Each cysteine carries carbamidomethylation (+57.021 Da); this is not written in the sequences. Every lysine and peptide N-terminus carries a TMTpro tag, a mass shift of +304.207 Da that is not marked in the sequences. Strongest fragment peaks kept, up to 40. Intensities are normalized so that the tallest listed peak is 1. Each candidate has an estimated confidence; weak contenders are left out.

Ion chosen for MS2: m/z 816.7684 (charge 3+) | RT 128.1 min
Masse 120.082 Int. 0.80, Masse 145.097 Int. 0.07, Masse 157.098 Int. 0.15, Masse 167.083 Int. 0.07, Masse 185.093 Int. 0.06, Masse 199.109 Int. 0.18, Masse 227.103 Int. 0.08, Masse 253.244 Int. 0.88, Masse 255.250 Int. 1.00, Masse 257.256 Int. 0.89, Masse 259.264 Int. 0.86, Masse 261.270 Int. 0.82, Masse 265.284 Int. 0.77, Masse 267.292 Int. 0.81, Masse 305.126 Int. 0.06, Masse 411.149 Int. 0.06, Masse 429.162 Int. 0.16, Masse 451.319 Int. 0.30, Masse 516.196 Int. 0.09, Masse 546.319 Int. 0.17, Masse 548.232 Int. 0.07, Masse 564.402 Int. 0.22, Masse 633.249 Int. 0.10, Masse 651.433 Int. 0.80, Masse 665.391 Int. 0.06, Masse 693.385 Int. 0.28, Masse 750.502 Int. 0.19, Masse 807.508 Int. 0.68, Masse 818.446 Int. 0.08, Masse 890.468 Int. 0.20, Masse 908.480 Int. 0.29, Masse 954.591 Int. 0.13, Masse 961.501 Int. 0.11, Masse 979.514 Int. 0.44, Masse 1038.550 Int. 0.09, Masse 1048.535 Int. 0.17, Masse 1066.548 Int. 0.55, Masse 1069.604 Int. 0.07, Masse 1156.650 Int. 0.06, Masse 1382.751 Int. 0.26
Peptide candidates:
#1 GPSFNTASPESDFGVSLK	firm
Mods: only the fixed ones
Theoretical neutral mass: 2447.2829 Da
Error: +0.2 ppm
Cleavages seen: 11 of 17
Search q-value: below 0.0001
Neutral mass: 2447.283 Da
Fragment annotation: 451.319 is y1 +K; 564.402 is y2 +L; 651.433 is y3 +S; 750.502 is y4 +V; 954.591 is y6 +FG; 1156.650 is y8 +SD; 1382.751 is y10 +PE; 546.319 is b3 +GPS; 693.385 is b4 +F; 908.480 is b6 +NT; 979.514 is b7 +A; 1066.548 is b8 +S; 890.468 is b6-H2O; 961.501 is b7-H2O; 1048.535 is b8-H2O; 665.391 is a4; 1038.550 is a8; 429.162 is int(PESD); 633.249 is int(PESDFG); 120.082 is Imm-F

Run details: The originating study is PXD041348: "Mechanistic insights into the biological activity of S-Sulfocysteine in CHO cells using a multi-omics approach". The sample was taken from Cricetulus griseus. Sample conditions: run type: fraction series; strain: CHO-K1 GS; material: cells; extract: tryptic peptides, high pH reversed-phase fraction; fraction: fraction 3. The peptides result from digestion with trypsin. These spectra were measured on timsTOF Pro.